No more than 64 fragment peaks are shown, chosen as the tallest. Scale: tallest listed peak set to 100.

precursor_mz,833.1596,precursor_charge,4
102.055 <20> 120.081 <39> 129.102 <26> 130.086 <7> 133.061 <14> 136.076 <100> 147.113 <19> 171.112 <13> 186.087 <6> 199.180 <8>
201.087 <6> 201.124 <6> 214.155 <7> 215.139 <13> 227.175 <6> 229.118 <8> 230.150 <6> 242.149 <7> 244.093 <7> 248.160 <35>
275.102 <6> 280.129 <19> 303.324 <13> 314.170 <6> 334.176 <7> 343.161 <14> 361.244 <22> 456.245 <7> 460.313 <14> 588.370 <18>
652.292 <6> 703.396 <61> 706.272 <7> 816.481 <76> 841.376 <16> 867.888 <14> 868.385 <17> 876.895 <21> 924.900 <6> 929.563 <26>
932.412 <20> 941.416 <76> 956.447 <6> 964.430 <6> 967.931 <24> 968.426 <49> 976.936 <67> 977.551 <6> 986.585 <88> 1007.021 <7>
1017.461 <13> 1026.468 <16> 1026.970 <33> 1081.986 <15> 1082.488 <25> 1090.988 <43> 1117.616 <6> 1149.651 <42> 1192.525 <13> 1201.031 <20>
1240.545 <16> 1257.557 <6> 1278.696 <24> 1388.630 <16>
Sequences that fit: {"QLEKDTERDNFMSSAEAVEYGLIDQVLTK": "secure"}
PTMs: none
Elemental formula: C143H229N37O52S
Calculated mass: 3328.6133 Da
Intensity explained: 89%
Backbone bonds with an ion: 17 of 28
Precursor neutral mass: 3328.609 Da
Stretches of unproven order: Q1-L2, E3-R8, D9-S14
Labelled peaks: E immonium at 102.06 | F immonium at 120.08 | y1-H2O+ at 129.10 | y1-NH3+ at 130.09 | Y immonium at 136.08 | y1+ at 147.11 | internal AV at 171.11 | internal LI-CO at 199.18 | internal AE at 201.09 | internal VE-CO at 201.12 | a2+ at 214.16 | internal LT at 215.14 | internal LI at 227.18 | internal VE at 229.12 | y2-H2O+ at 230.15 | b2+ at 242.15 | internal DQ at 244.09 | y2+ at 248.16 | b8+++ at 334.18 | internal DQV at 343.16 | y3+ at 361.24 | internal IDQV at 456.25 | y4+ at 460.31 | y5+ at 588.37 | y6+ at 703.40 | y7+ at 816.48 | b14++ at 841.38 | b15-H2O++ at 867.89 | b15-NH3++ at 868.39 | b15++ at 876.90 | y8+ at 929.56 | b16-H2O++ at 932.41 | b16++ at 941.42 | b17-H2O++ at 967.93 | b17-NH3++ at 968.43 | b17++ at 976.94 | y9+ at 986.59 | b18-H2O++ at 1017.46 | b18++ at 1026.47 | b18++ isotope at 1026.97 | b19-H2O++ at 1081.99 | b19-H2O++ isotope at 1082.49 | b19++ at 1090.99 | y10+ at 1149.65 | b21-NH3++ at 1192.53 | b21++ at 1201.03 | y11+ at 1278.70

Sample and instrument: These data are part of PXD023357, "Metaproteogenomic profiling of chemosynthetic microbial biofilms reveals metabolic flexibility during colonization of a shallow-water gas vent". Recorded for this sample: organism: microbial mat metagenome (Epsilon- and Gammaproteobacteria); material: filamentous microbial biofilm; setting: shallow-water marine gas vent, about 3 m depth; extract: total protein, Laemmli buffer and urea, in-gel trypsin digest; method: label-free nanoLC-MS/MS, C18, Q Exactive HF, data-dependent acquisition. The enzyme used for digestion was trypsin.